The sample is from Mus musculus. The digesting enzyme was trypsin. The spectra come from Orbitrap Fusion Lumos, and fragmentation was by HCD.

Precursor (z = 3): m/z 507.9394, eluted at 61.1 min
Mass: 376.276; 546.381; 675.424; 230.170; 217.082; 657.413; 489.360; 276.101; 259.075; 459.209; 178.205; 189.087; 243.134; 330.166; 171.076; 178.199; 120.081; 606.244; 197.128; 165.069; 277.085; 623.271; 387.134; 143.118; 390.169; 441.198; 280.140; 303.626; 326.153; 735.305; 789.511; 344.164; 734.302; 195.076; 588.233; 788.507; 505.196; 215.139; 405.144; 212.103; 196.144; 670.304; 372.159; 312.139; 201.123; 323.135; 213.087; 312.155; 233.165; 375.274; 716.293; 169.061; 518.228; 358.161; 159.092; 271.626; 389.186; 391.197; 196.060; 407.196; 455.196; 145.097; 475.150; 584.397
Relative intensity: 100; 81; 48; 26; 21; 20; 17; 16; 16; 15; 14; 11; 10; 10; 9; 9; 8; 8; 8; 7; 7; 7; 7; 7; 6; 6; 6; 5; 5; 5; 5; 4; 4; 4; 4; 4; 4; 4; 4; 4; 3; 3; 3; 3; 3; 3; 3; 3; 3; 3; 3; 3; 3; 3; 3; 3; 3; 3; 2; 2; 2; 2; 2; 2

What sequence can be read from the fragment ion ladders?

Precursor (3+) at m/z 507.9394: neutral mass 1520.796 Da.

From the C-terminus, the y series, with water plus one proton (19.018) as its origin:
y1 376.276: +357.258 = K(+229.16)
y2 489.360: +113.084 = L/I
y3 546.381: +57.021 = G
y4 675.424: +129.043 = E
y5 788.507: +113.083 = L/I
From: last y ion; to: whole peptide (MH+); difference: 733.30 = an unresolved gap

b ladder, read from the N-terminal end, beginning with a proton (1.007):
b2 217.082: +216.075 = a gap (could be D + T, or E + S, in either order)
b3 330.166: +113.084 = L/I
b4 459.209: +129.043 = E
b5 606.244: +147.035 = M(+15.99)
b6 734.302: +128.058 = Q

What the steps support is (216.075 Da)LEM[Oxidation]QLEGLK[TMT6plex]; they leave the rest open. L stands for leucine or isoleucine, which have the same mass.

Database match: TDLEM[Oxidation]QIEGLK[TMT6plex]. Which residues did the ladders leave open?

216.075: TD, 216.075 by calculation
The whole peptide comes to 1520.796 Da, against 1520.796 measured.

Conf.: 0.99
Matched peaks:
y1: 376.276
y3: 546.381
y4: 675.424
cleaved tag: 230.170
b2: 217.082
y4-H2O: 657.413
y2: 489.360
M[Oxidation]Q internal: 276.101
EM[Oxidation]-H2O internal: 259.075
b4: 459.209
a2: 189.087
LE internal: 243.134
b3: 330.166
b5: 606.244
EM[Oxidation] internal: 277.085
EM[Oxidation]Q-H2O internal: 387.134
LEM[Oxidation] internal: 390.169
b4-H2O: 441.198
b6: 734.302
b5-H2O: 588.233
y5: 788.507
DLEM[Oxidation] internal: 505.196
LE-CO internal: 215.139
EM[Oxidation]Q internal: 405.144
b6-CH4SO: 670.304
LEM[Oxidation]-H2O internal: 372.159
b3-H2O: 312.155
b6-H2O: 716.293
LEM[Oxidation]Q internal: 518.228
DLE internal: 358.161
M[Oxidation]QI internal: 389.186